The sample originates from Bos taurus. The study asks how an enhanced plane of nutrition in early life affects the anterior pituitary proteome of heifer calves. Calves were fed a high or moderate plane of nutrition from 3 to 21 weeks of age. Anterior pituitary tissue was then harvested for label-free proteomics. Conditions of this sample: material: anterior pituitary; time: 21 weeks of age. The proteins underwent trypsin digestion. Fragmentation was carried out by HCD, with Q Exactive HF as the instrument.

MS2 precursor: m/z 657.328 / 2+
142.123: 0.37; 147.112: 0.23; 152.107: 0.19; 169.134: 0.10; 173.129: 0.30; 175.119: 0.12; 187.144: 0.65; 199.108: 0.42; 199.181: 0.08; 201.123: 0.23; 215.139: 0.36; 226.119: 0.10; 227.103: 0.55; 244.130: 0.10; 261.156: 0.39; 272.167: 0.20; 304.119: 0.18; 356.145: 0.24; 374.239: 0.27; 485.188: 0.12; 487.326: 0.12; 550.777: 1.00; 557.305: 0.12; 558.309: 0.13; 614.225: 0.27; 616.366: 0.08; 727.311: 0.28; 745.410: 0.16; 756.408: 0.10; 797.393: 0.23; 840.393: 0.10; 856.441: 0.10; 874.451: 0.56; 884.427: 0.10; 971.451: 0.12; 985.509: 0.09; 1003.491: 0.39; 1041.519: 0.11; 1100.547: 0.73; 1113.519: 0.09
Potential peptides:
1) SLAASSPFYSQR (0.90)
Modifications: none; Molecular formula: C58H88N16O19; Intensity explained: 11%; Bonds covered: 5 of 11; Protein: Mannosyl-oligosaccharide glucosidase (MOGS, A0A3Q1M9D9); Taxon: Bos taurus; Order taken from the database: S1-L2, P7-Q11
Peak labels: 173.129 a2, 175.119 y1, 201.123 b2, 797.393 y6, 884.427 y7, 971.451 y8